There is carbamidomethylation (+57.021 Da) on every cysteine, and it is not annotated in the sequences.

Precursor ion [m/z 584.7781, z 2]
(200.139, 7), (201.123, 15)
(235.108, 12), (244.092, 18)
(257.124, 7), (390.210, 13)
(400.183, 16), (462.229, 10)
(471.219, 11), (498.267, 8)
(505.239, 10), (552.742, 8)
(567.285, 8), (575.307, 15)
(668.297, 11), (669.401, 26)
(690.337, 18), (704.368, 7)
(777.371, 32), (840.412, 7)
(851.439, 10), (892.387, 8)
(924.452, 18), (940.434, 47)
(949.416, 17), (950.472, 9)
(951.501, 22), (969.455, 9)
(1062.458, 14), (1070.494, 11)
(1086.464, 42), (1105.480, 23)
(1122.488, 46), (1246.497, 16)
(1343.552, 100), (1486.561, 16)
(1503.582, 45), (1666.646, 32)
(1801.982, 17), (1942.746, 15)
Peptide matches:
1. EVYSDLTGER [secure]
Modifications: none
Molecular formula: C49H77N13O20
Monoisotopic mass: 1167.5408 Da
Precursor error: +0.7 ppm
Matched intensity: 18%
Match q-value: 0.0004
Protein match: Acetohydroxy-acid reductoisomerase (g.7066, A0A1B6FVA0)
Position in protein: 203-212
Observed mass: 1167.542 Da
Peak assignments:
201.123 → a2
462.229 → y4
575.307 → y5
690.337 → y6
777.371 → y7
940.434 → y8

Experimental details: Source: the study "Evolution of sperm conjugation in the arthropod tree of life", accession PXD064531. The sample: organism: Cuerna striata; material: spermatostyles (pooled from several males); extract: SDS-PAGE gel slice, in-gel tryptic digest; fraction: gel slice 4. Protein digestion was performed with trypsin. The spectra were recorded on Orbitrap Fusion Lumos.